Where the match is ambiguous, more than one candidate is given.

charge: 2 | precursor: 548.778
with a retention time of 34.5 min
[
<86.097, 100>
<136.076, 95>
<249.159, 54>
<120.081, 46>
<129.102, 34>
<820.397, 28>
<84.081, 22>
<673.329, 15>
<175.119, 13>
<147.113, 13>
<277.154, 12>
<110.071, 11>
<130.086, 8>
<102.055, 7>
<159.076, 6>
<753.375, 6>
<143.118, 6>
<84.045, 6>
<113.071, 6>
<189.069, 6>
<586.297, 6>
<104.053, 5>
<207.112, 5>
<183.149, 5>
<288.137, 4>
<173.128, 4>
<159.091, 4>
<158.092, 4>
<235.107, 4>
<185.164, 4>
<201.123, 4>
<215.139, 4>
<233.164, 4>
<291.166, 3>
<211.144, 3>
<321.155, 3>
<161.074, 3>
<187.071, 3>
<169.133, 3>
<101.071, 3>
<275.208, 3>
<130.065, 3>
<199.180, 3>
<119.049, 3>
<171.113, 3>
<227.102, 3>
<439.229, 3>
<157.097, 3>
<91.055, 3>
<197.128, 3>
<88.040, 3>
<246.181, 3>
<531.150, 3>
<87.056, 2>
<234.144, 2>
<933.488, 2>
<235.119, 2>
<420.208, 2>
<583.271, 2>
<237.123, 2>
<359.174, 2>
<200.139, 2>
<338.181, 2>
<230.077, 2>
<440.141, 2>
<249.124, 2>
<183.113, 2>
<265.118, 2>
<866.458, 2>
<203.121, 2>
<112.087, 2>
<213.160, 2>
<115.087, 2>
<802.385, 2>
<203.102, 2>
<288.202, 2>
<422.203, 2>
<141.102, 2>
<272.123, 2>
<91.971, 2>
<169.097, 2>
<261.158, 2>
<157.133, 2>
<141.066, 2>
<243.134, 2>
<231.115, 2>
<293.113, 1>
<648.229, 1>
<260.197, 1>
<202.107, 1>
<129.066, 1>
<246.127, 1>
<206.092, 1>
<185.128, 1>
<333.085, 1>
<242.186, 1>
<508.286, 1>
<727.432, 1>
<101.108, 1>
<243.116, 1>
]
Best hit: YLFSFTYR
How sure: very high
Elemental formula: C55H73N11O13 | Calculated mass: 1095.5389 Da | Explained intensity: 59% | Bonds covered: 7 of 7 | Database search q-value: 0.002 | Precursor neutral mass: 1095.541 Da
Annotation: 86.097 is imm(L/I), 112.087 is imm(R-NH3), 120.081 is imm(F), 136.076 is imm(Y), 158.092 is y1-NH3, 175.119 is y1, 207.112 is int FS-CO, 233.164 is int LF-CO, 235.107 is int FS, 237.123 is int TY-CO, 249.124 is int FT, 249.159 is a2, 261.158 is int LF, 265.118 is int TY, 277.154 is b2, 321.155 is y2-NH3, 338.181 is y2, 422.203 is y3-NH3, 439.229 is y3, 586.297 is y4, 673.329 is y5, 802.385 is y6-H2O, 820.397 is y6, 933.488 is y7

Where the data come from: The protease used was trypsin. Spectra were acquired by HCD fragmentation; the instrument was Q Exactive.